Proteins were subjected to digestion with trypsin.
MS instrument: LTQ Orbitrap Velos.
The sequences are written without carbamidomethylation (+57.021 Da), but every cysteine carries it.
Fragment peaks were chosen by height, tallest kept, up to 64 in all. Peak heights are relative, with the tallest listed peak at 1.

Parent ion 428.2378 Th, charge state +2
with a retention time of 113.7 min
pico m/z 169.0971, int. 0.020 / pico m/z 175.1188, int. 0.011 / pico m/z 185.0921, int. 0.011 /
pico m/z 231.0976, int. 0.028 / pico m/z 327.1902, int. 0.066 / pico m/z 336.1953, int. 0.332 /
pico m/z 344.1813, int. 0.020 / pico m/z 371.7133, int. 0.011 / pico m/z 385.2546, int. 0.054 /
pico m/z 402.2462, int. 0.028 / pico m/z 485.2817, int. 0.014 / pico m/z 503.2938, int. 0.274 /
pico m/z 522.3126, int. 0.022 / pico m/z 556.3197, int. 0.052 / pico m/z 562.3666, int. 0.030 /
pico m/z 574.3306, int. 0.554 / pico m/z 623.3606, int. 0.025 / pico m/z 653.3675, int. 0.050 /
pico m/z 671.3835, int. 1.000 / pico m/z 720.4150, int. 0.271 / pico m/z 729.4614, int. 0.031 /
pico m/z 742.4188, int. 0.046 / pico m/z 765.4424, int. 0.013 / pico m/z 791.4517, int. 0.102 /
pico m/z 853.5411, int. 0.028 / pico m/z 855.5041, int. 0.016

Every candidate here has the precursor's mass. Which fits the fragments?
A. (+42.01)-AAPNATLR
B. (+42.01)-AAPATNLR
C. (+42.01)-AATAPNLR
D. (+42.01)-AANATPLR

Best fit: B

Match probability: 0.99
What each peak is: 671.3835 -> y6, 574.3306 -> y5, 336.1953 -> y6(2+), 503.2938 -> y4, 327.1902 -> y6-H2O(2+), 556.3197 -> y5-H2O, 653.3675 -> y6-H2O, 742.4188 -> y7, 402.2462 -> y3, 169.0971 -> AP internal, 485.2817 -> y4-H2O, 175.1188 -> y1, 371.7133 -> y7(2+), 185.0921 -> b2